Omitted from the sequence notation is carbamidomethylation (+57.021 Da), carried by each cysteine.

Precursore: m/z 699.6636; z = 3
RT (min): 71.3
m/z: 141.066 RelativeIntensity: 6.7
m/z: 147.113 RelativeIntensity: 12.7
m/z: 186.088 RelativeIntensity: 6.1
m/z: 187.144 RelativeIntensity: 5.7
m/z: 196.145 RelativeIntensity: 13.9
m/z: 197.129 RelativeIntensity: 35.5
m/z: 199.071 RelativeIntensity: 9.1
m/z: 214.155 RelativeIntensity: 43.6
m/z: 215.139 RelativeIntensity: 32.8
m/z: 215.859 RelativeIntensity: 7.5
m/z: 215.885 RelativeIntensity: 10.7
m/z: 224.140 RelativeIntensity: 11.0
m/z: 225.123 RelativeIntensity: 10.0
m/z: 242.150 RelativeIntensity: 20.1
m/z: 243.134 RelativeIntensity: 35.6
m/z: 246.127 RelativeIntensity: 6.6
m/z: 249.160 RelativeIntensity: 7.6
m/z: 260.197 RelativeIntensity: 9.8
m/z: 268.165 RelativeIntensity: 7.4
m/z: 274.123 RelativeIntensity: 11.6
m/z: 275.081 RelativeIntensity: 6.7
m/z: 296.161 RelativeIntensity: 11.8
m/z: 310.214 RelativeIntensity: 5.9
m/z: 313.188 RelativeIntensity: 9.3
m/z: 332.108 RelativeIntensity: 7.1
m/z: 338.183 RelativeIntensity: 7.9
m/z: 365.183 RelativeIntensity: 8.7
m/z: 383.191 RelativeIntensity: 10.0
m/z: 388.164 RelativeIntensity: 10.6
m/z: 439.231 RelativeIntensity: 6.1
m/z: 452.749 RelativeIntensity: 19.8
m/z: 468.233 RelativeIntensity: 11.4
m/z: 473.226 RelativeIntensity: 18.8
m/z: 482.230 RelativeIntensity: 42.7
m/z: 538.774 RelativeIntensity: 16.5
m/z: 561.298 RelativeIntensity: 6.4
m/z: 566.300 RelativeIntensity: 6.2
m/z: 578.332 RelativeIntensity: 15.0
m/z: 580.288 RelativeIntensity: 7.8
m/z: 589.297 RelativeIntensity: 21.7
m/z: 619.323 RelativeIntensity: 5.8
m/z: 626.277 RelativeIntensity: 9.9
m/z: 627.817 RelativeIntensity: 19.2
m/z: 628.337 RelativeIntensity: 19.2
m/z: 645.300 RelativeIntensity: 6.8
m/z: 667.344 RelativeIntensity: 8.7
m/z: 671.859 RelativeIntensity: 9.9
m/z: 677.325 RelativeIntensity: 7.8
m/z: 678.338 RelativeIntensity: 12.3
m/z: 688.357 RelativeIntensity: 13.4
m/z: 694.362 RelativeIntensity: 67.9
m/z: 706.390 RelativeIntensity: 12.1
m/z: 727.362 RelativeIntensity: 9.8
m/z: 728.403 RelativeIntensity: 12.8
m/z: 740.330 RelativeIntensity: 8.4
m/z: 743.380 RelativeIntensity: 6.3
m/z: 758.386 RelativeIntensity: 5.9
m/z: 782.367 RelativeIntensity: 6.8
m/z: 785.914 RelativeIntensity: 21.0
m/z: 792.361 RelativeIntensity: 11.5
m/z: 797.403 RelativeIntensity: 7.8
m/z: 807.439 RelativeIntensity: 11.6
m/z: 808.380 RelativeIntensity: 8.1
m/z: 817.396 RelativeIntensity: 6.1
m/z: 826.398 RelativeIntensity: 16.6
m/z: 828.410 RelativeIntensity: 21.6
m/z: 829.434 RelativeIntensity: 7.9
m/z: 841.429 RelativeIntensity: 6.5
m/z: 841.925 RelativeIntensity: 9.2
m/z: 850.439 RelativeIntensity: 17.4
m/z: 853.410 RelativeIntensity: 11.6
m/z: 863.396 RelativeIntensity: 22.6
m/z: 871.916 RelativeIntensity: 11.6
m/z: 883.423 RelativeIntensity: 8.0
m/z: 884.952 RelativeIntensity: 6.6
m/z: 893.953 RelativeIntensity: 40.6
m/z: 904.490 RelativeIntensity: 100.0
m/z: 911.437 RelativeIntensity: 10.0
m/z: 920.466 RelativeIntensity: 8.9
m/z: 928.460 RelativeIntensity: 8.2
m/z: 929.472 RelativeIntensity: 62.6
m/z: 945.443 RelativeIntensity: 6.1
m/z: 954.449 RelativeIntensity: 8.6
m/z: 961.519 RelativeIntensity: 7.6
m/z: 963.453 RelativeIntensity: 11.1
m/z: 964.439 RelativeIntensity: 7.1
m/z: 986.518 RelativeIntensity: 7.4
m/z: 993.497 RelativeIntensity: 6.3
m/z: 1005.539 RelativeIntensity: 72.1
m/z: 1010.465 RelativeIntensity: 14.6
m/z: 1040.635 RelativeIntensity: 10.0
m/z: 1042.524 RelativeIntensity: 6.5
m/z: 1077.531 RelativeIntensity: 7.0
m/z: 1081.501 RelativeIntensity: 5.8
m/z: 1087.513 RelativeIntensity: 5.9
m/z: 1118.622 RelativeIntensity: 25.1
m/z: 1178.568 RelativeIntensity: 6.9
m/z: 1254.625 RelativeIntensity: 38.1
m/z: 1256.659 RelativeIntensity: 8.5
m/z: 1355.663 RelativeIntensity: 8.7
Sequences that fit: {"DQHPPELQAAFADCAADIK": "90%"}
Elemental formula: C90H137N25O31S; Monoisotopic mass: 2095.9633 Da; Bond coverage: 8 of 18; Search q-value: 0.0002; Organism: Bos taurus
Peaks accounted for: 147.113: y1; 260.197: y2; 388.164: y7-NH3^2; 473.226: b8^2; 677.325: y6; 792.361: y7; 863.396: y8; 945.443: b8; 1010.465: y9; 1081.501: y10; 1087.513: b10
Looks chimeric with: LEICNLTPDTLTSDSYKK, charge 3, m/z 700.02; its peaks: 243.134: b2; 727.362: y6; 743.380: b6; 828.410: y7; 1254.625: y11; 1355.663: y12

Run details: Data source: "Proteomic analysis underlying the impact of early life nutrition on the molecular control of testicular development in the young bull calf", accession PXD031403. Organism(s): Bos taurus. Recorded for this sample: material: testes parenchyma. Protein cleavage by trypsin. Setup: Q Exactive, HCD.